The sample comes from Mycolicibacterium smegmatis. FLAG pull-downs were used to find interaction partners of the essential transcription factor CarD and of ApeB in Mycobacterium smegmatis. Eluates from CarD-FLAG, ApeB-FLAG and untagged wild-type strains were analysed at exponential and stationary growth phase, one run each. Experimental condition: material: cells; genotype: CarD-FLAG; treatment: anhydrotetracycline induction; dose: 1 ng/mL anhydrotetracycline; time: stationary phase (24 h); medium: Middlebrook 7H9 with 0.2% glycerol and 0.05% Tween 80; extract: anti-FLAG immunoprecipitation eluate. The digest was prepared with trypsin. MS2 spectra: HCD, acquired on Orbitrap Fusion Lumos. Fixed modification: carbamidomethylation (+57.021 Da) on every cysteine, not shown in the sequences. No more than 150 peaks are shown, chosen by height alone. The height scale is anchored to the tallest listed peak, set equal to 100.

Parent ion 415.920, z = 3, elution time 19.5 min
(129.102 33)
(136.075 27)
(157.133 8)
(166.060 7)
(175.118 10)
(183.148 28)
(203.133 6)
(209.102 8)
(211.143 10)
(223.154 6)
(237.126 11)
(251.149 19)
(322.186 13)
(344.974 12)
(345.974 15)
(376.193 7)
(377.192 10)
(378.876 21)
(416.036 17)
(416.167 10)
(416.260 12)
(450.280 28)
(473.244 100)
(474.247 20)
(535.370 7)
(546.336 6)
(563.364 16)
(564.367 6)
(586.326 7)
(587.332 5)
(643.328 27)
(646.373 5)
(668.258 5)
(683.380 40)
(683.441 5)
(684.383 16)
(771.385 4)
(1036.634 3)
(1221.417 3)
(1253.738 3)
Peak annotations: 175.118 (y1 +R); 376.193 (y3 +NS); 473.244 (y4 +P); 237.126 (y4^2); 586.326 (y5 +L); 683.380 (y6 +P); 450.280 (b4); 563.364 (b5 +L); 546.336 (b5-17); 535.370 (a5); 183.148 (internal LP-28); 209.102 (internal AH); 211.143 (internal LP); 223.154 (internal HL-28); 251.149 (internal HL); 322.186 (internal LAH); 474.247 (y4 isotope); 564.367 (b5 isotope); 587.332 (y5 isotope); 684.383 (y6 isotope)
Candidates, best first:
#1 KLAHLPLPNSR [0.99]
Mods: none; Formula: C56H96N18O14; Theoretical neutral mass: 1244.7353 Da; Bonds covered: 6 of 10; Protein match: Phosphoglycerate mutase (MSMEI_0944, I7G4H8); Protein positions: 164-174; Neutral mass: 1244.738 Da; Residues the ladder does not order: K1-H4, N9-S10